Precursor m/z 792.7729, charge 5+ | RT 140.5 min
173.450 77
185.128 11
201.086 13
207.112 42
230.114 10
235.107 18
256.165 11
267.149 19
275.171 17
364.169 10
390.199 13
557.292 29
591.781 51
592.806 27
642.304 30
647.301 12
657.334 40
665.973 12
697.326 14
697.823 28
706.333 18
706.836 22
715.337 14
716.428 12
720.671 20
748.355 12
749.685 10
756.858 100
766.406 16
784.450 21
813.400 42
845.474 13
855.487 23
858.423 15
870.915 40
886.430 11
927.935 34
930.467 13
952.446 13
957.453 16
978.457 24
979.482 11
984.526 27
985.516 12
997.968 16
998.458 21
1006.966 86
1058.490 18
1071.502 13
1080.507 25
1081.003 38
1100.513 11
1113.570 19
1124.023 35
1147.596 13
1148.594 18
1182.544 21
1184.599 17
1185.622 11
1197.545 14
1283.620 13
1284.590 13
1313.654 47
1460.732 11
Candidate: unidentified
Measured neutral mass: 3958.828 Da

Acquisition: Recorded for this sample: material: cell lysate; treatment: vehicle (DMSO); time: 4 h. Enzyme: trypsin. Measurements were performed with Orbitrap Fusion as the instrument.